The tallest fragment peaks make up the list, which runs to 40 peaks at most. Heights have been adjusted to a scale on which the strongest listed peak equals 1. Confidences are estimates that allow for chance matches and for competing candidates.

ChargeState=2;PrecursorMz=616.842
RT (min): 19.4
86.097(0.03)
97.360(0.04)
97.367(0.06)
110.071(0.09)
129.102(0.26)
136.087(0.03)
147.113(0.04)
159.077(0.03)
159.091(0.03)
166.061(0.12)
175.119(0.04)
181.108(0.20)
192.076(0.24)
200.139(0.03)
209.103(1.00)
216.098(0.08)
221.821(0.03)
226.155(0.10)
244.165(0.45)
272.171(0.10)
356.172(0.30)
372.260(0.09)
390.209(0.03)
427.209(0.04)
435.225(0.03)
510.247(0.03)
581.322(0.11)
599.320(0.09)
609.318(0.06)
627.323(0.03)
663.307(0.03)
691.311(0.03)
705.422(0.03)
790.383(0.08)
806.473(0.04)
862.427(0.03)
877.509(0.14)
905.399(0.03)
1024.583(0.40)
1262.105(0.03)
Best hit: AHFATVYAKPK
Confidence: very strong
Other candidates: none in contention
Calculated monoisotopic mass: 1231.6713 Da | Intensity explained: 76% | Cleavages seen: 10 of 10 | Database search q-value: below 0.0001 | Protein: Xanthine-guanine phosphoribosyltransferase (gpt, A1B0C3) | Residues: 119-129 | Observed mass: 1231.669 Da
Peaks accounted for: Imm-H at 110.071, y1-H2O at 129.102, y1 at 147.113, a2 at 181.108, AK internal at 200.139, b2 at 209.103, y2-H2O at 226.155, y2 at 244.165, b3 at 356.172, y3 at 372.260, b4 at 427.209, ATVY internal at 435.225, b5-H2O at 510.247, y10²⁺ at 581.322, b6-H2O at 609.318, b6 at 627.323, y6 at 705.422, b7 at 790.383, y7 at 806.473, y8 at 877.509, y9 at 1024.583

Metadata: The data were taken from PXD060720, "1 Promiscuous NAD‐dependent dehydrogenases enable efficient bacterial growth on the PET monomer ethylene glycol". Organism of origin: Paracoccus denitrificans SD1. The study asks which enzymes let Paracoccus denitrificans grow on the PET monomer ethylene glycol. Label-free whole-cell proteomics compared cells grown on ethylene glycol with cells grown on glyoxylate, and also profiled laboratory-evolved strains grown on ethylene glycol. Sample conditions: material: cells. The protein sample was treated with trypsin for digestion. These are HCD spectra acquired on Orbitrap Exploris 480.